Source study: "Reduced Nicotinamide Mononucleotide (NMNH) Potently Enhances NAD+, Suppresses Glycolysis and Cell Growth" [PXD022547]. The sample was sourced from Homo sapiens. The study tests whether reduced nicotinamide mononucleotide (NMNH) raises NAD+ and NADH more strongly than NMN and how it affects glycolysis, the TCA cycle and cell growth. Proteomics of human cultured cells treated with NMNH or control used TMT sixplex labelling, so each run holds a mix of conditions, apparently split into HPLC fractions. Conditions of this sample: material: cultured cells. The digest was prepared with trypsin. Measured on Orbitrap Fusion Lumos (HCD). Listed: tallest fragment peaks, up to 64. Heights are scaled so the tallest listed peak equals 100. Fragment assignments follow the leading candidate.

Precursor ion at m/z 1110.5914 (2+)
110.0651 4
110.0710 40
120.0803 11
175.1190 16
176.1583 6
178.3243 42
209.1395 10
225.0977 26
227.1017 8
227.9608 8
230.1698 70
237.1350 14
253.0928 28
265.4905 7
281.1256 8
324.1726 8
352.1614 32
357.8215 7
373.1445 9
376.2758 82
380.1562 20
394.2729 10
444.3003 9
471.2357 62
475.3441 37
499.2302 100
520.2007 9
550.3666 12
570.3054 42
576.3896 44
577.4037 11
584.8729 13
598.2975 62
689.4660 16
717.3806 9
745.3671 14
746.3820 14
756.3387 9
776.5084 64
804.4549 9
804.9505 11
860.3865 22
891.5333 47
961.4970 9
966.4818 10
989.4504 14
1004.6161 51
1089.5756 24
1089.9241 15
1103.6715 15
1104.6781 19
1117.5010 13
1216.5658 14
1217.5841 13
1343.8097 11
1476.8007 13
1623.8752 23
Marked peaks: 376.28 [y1], 475.34 [y2], 576.39 [y3], 689.47 [y4], 776.51 [y5], 891.53 [y6], 1004.62 [y7], 1103.67 [y8], 499.23 [b4], 598.30 [b5], 745.37 [b6], 860.39 [b7], 989.45 [b8], 1117.50 [b9], 1216.57 [b10], 471.24 [a4], 570.31 [a5], 209.14 [int HV-CO], 225.10 [int DH-CO], 237.14 [int HV], 253.09 [int DH], 352.16 [int VDH], 520.20 [int FDEQ], 110.07 [H immonium], 120.08 [F immonium], 230.17 [intact tag], 1104.68 [y8 13C]
Candidate peptides:
1) FVDHVFDEQVIDSLTVK[+229.1629] (firm)
Chemical formula: C99[13C]4H159N22[15N]O31
Theoretical neutral mass: 2219.1677 Da
Intensity explained: 72%
Bonds covered: 13 of 16
Organism: Homo sapiens
Order taken from the database: F1-H4